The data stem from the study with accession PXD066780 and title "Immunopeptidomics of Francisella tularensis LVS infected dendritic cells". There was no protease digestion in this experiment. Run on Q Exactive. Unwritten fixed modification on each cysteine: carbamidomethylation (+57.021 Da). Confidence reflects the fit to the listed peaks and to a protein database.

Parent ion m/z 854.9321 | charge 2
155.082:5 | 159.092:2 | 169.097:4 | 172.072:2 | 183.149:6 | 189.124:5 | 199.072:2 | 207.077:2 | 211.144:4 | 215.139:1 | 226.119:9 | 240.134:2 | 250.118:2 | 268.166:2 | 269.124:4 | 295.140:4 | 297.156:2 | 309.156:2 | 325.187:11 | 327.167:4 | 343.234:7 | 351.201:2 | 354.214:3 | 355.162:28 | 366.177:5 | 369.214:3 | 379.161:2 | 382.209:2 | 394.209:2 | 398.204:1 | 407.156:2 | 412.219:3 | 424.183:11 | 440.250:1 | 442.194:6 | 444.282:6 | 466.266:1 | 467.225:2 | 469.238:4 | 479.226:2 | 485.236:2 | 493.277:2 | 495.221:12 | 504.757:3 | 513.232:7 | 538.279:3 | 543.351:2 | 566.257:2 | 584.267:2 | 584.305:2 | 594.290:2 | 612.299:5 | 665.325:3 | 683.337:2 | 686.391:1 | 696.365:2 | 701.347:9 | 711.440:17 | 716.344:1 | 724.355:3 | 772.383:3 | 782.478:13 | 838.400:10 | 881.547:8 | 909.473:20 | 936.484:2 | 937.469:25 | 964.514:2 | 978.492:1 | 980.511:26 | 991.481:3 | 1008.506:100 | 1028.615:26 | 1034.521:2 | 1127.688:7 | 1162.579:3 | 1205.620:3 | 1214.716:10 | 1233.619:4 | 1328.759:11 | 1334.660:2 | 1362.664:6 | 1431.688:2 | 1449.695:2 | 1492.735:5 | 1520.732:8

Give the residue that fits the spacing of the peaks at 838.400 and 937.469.
The gap is 99.069, which matches valine (V), residue mass 99.068.

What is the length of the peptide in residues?
A total of 16 residues.

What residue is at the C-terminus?
Alanine, A.

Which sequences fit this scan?
RSFFWNVAPGAESAVA
Confidence: fairly high, 90%

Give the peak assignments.
imm. W	159.092
y2	189.124
int(APG)	226.119
int(VAP)	268.166
int(APGA)	297.156
int(VAPG)	325.187
int(PGAE)	355.162
int(NVAP)	382.209
int(PGAES)	442.194
b8²⁺	504.757
int(PGAESA)	513.232
b4	538.279
y8-H2O	683.337
a5	696.365
y8	701.347
b13-H2O²⁺	716.344
b5	724.355
y9	772.383
b6	838.400
a7	909.473
b7	937.469
a8	980.511
b8-NH3	991.481
b8	1008.506
b10	1162.579
a11	1205.620
b11	1233.619
a12	1334.660
b12	1362.664
b13-H2O	1431.688
b13	1449.695
a14	1492.735
b14	1520.732

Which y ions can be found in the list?
y2, y8 and y9.

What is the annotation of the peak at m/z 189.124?
Ion y2 is the peak at m/z 189.124: the last 2 residues (VA), charge 1+.